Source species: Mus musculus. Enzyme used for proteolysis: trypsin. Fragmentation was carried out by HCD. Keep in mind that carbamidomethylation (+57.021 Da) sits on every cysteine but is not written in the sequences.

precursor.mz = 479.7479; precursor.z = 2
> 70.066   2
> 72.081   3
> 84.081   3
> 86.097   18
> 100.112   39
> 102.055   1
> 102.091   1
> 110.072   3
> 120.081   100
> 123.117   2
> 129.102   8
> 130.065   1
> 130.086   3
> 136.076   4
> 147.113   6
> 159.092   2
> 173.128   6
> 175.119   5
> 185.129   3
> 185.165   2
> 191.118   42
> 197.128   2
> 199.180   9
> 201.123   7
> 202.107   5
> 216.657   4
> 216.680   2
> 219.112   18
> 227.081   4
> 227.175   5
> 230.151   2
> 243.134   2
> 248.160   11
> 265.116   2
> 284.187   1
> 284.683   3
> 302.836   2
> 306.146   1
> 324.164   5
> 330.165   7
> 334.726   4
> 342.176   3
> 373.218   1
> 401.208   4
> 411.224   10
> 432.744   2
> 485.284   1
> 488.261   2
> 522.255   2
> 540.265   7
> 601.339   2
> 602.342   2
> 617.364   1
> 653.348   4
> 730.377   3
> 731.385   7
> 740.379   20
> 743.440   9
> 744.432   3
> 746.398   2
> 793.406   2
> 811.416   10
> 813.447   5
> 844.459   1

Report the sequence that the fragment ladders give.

Neutral precursor mass: 957.481 Da, from m/z 479.7479 at charge 2+.

Starting from water plus a proton (19.018), the y series reads from the C-terminus:
y1 147.113: +128.095 = K
y2 248.160: +101.047 = T
y3 411.224: +163.064 = Y
y4 540.265: +129.041 = E
y5 653.348: +113.083 = L/I
y6 740.379: +87.031 = S
y7 811.416: +71.037 = A
Beyond the last y ion, up to the whole peptide (MH+): 147.07 = F

We read the b series from the N-terminus, starting from a proton (1.007):
b2 219.112: +218.105 = a gap that fits A + F (order open)
b3 306.146: +87.034 = S

The spectrum is assigned to FASLEYTK, calculated mass 957.481 Da. Note that the steps do not separate L from I.

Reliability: 0.99
Assignments: immonium K-17 (84.081) | immonium L/I (86.097) | immonium E (102.055) | immonium F (120.081) | y1-18 (129.102) | y1-17 (130.086) | immonium Y (136.076) | y1 (147.113) | int. SL-28 (173.128) | a2 (191.118) | int. SL (201.123) | b2 (219.112) | y2-18 (230.151) | int. LE (243.134) | y2 (248.160) | int. YT (265.116) | b3 (306.146) | int. SLE (330.165) | y3 (411.224) | y4-18 (522.255) | y4 (540.265) | y5 (653.348) | y6 (740.379) | y7-18 (793.406) | y7 (811.416)